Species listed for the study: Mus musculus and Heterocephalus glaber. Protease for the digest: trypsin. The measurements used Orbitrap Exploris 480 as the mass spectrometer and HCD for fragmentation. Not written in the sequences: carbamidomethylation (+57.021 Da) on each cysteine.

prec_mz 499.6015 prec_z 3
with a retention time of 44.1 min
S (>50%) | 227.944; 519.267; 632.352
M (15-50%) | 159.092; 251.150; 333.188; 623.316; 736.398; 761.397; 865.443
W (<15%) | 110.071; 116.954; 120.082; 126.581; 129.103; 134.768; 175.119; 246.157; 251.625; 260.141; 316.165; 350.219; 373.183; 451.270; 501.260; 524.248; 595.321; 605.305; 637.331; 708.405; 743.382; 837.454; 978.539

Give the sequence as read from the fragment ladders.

A precursor at m/z 499.6015 with charge 3+ means a neutral mass of 1495.783 Da.

Beginning at water plus a proton (19.018), read the y ions from the C-terminus:
y1 175.119: +156.101 = R
y2 246.157: +71.038 = A
y3 333.188: +87.031 = S
y4 519.267: +186.079 = W
y5 632.352: +113.085 = L/I
y6 761.397: +129.045 = E
Last y ion to MH+: 735.39 = an open gap

b ions read from the N-terminal end; the starting point is a proton (1.007):
b2 251.150: +250.143 = perhaps H + L/I (order unknown)
b3 350.219: +99.069 = V
b4 451.270: +101.051 = T
b6 623.316: +172.046 = perhaps D + G (order unknown)
b7 736.398: +113.082 = L/I
b8 865.443: +129.045 = E

Putting the steps together: [250.143 Da]VT[172.046 Da]LELWSAR. This is not a full sequence. L = Leu or Ile.

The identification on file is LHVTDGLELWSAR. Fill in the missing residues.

250.143 Da is LH, whose residues add up to 250.143.
172.046 Da is DG, whose residues add up to 172.048.
Calculated mass 1495.778 Da; observed 1495.783 Da.

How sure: 99%
Assignments: 110.071 imm H, 159.092 imm W, 175.119 y(1), 246.157 y(2), 251.150 b(2), 251.625 y(4)-NH3(2+), 260.141 y(4)(2+), 316.165 y(3)-NH3, 333.188 y(3), 350.219 b(3), 451.270 b(4), 501.260 y(4)-H2O, 519.267 y(4), 595.321 a(6), 605.305 b(6)-H2O, 623.316 b(6), 632.352 y(5), 708.405 a(7), 736.398 b(7), 743.382 y(6)-H2O, 761.397 y(6), 865.443 b(8)